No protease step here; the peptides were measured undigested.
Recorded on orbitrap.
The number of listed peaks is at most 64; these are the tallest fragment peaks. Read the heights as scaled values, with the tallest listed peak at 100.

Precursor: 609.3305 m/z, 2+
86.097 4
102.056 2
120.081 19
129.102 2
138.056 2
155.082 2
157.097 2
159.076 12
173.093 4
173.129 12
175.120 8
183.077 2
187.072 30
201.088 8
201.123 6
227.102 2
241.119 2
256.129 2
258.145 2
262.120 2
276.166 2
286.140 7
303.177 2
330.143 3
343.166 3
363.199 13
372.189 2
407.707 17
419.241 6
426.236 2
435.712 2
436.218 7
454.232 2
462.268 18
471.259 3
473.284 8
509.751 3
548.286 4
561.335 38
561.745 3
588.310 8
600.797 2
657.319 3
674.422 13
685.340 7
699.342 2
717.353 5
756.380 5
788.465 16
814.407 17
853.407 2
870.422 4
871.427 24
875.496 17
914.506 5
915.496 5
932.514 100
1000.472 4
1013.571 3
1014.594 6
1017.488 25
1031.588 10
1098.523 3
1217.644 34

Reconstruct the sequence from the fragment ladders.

The precursor appears at m/z 609.3305 with charge 2+; its neutral mass is 1216.646 Da.

y series read C-terminus first; origin at water plus a proton (19.018):
y1 175.120: +156.102 = R
y2 276.166: +101.046 = T
y3 363.199: +87.033 = S
y4 462.268: +99.069 = V
y5 561.335: +99.067 = V
y6 674.422: +113.087 = L/I
y7 788.465: +114.043 = N
y8 875.496: +87.031 = S
y9 932.514: +57.018 = G
y10 1031.588: +99.074 = V
From the end of the y ladder to the whole peptide (MH+): 186.07 = a gap, perhaps W, or A + D, or E + G

For the b series, read from the N-terminus and start from a proton (1.007):
b(n) 187.072: +186.065 = a gap, perhaps W, or A + D, or E + G
b(n) 286.140: +99.068 = V
b(n) 343.166: +57.026 = G
b(n) 657.319: +314.153 = a gap, perhaps Q + W
b(n) 756.380: +99.061 = V

These singly charged ions give only part of the sequence: [gap 186.065]VGSNLVVSTR. Leu and Ile weigh the same, so both are written L.

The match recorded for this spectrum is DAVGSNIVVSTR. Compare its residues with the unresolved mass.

DA weighs 186.064, for the gap of 186.065.
Calculated mass 1216.641 Da; observed 1216.646 Da.

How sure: very high
Peak annotations: [(86.097, "imm L/I"), (129.102, "int. VG-CO"), (157.097, "int. VG"), (159.076, "a2"), (175.120, "y1"), (187.072, "b2"), (258.145, "a3"), (276.166, "y2"), (286.140, "b3"), (343.166, "b4"), (363.199, "y3"), (372.189, "int. GSNI"), (462.268, "y4"), (561.335, "y5"), (657.319, "b7"), (674.422, "y6"), (756.380, "b8"), (788.465, "y7"), (875.496, "y8"), (914.506, "y9-H2O"), (915.496, "y9-NH3"), (932.514, "y9"), (1013.571, "y10-H2O"), (1031.588, "y10"), (1217.644, "precursor")]